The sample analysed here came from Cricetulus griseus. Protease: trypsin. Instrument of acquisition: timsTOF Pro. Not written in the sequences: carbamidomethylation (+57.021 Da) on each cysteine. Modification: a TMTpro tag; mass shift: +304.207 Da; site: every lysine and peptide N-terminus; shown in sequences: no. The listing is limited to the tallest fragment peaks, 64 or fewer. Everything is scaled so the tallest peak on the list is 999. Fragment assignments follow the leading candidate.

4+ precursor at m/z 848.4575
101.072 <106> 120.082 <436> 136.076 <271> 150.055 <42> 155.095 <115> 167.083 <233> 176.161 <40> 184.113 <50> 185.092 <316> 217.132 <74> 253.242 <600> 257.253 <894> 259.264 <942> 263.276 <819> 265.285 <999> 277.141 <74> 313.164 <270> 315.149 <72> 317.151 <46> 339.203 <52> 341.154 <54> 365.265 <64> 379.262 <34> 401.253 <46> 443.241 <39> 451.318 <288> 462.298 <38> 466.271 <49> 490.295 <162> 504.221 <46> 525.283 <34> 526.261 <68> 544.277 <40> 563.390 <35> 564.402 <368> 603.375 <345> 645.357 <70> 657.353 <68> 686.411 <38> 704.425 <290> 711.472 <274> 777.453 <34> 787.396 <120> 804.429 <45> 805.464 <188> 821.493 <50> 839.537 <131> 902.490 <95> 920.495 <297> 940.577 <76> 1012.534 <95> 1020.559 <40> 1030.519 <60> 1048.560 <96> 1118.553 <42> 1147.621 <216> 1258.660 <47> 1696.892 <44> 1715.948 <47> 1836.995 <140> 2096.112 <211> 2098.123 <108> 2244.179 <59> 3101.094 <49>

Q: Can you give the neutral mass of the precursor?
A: 3389.801 Da = 4 × (m/z − 1.00728).

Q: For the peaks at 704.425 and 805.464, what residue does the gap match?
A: The separation is 101.039, consistent with threonine (T) at residue mass 101.048.

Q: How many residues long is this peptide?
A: The peptide is 24 residues long.

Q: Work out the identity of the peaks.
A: y1 = 451.318 | y2 = 564.402 | y3 = 711.472 | y4 = 839.537 | y5 = 940.577 | y13 = 1836.995 | y16 = 2244.179 | b2 = 490.295 | b3 = 603.375 | b4 = 704.425 | b5 = 805.464 | b6 = 920.495 | b7 = 1048.560 | b8 = 1147.621 | b4-H2O = 686.411 | b6-H2O = 902.490 | a2 = 462.298 | a7 = 1020.559 | internal PYPSV = 544.277 | Imm-Q = 101.072 | Imm-F = 120.082 | Imm-Y = 136.076

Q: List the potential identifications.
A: GQLTTDQVFPYPSVLNEEQTQFLK, probability 99%

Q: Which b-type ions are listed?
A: b2, b3, b4, b5, b6, b7 and b8.

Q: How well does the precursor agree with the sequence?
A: Calculated m/z: 848.4574; error: +0.1 ppm.